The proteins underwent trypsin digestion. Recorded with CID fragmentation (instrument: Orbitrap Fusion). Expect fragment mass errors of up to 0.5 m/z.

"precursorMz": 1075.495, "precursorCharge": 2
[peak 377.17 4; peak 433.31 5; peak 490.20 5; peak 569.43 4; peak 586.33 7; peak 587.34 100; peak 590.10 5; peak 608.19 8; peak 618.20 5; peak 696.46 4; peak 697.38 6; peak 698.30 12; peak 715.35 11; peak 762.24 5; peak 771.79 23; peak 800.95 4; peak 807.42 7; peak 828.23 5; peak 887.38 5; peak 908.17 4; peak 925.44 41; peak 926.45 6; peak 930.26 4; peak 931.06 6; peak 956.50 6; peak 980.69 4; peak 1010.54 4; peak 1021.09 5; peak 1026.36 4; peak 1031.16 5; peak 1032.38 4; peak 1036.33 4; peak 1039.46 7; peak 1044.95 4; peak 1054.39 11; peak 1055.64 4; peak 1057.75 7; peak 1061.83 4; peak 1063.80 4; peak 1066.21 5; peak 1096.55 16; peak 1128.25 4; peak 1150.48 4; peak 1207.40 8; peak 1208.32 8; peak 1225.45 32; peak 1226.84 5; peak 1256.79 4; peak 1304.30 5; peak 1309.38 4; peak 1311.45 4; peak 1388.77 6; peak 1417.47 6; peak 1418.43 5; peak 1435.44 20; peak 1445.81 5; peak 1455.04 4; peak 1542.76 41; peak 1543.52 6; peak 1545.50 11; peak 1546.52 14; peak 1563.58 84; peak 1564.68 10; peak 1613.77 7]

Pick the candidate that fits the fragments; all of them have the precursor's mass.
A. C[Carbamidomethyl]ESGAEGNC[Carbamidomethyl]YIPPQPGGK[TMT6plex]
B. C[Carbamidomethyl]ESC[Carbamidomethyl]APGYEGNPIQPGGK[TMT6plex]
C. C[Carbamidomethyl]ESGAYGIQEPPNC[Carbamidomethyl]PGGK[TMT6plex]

Select B (C[Carbamidomethyl]ESC[Carbamidomethyl]APGYEGNPIQPGGK[TMT6plex]).

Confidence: 0.99
Peak identities: y4 (587.34); b14 (1563.58); y7 (925.44); y13 (1542.76); b11 or y10 (1225.45); y13²⁺ (771.79); b13 (1435.44); y9 (1096.55); b14-NH3 (1546.52); y5-NH3 (698.30); b9 (1054.39); y5 (715.35); b14-H2O (1545.50); b14 isotope (1564.68); b5 (608.19); y14 (1613.77); y14²⁺ (807.42); y8 (1039.46); y16²⁺ (931.06); y7 isotope (926.45); b13-H2O (1417.47); y11 (1388.77); y5-H2O (697.38); b7 (762.24); y15²⁺ (887.38); b5-H2O (590.10); y2 (433.31); y12 (1445.81); b12-H2O (1304.30); y3 (490.20); a9 (1026.36); b9-H2O (1036.33); b3 (377.17); y4-H2O (569.43)